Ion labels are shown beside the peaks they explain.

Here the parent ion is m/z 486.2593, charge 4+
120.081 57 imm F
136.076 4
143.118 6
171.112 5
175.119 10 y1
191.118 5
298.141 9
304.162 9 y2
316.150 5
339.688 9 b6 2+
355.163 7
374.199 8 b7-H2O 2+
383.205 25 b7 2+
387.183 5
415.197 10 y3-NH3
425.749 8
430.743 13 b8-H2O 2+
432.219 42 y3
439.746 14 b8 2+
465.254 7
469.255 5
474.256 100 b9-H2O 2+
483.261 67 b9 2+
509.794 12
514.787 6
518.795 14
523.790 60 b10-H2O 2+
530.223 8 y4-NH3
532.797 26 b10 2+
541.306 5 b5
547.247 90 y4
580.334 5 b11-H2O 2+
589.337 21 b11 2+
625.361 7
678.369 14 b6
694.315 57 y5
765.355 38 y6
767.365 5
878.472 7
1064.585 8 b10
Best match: SSRPLHSLSVLAFDQER
How sure: almost certain, 99%
Modified residues: none
Monoisotopic mass: 1941.0068 Da
Mass error: +0.7 ppm
Source protein: Coiled-coil and C2 domain-containing protein 1A (Cc2d1a, Q66HA5)

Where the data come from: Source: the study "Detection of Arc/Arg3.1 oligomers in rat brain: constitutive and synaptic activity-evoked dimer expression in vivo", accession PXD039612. The material is from Rattus norvegicus. The study asks whether Arc/Arg3.1 forms oligomers in mammalian brain, using in situ crosslinking, Arc immunoprecipitation and SDS-PAGE. Gel bands matching Arc monomer, dimer or oligomer sizes were excised and analysed by LC-MS/MS to confirm Arc in them. Dentate gyrus tissue after LTP induction in rats was compared with contralateral control tissue by immunoblotting. Proteins were subjected to digestion with trypsin. Instrument = Orbitrap Exploris 480; fragmentation = HCD.